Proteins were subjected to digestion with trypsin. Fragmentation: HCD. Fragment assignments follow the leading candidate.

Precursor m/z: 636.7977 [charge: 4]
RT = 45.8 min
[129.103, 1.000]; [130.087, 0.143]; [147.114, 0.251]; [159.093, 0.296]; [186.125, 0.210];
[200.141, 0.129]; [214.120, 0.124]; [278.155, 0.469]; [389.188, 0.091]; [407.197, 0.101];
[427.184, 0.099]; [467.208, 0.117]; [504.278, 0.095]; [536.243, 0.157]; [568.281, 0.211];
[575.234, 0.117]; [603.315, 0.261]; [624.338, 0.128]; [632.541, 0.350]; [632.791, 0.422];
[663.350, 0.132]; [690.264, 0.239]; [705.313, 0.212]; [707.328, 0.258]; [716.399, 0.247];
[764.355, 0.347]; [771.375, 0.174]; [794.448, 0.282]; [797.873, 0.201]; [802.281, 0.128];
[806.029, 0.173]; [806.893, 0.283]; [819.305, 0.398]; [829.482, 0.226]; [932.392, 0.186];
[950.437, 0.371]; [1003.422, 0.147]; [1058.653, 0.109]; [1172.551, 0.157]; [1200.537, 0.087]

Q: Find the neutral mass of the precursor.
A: In daltons, 2543.162, from (m/z − 1.00728) × 4.

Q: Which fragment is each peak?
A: 147.114 [y1 +K]; 278.155 [y2 +M]; 407.197 [y3 +E]; 536.243 [y4 +E]; 764.355 [y6 +EV]; 950.437 [y7 +W]; 568.281 [y9^2 +GK]; 707.328 [y11^2 +YD]; 771.375 [y12^2 +K]; 806.893 [y13^2 +A]; 806.029 [y20^3]; 575.234 [b5]; 690.264 [b6 +D]; 819.305 [b7 +E]; 932.392 [b8 +I]; 1003.422 [b9 +A]; 705.313 [b12^2 +KYD]; 797.873 [b14^2 +GK]; 129.103 [y1-H2O]; 130.087 [y1-NH3]; 389.188 [y3-H2O]; 467.208 [y7-NH3^2]; 802.281 [b7-NH3]; 632.541 [prec-NH3^4]; 186.125 [internal GK]; 200.141 [internal AK]; 159.093 [immonium W]; 632.791 [prec-NH3^4+i]

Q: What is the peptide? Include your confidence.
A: KDDTDDEIAKYDGKWEVEEMK
P(correct): 99%

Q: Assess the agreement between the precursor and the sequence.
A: The computed m/z is 636.7916; the error is therefore +9.6 ppm.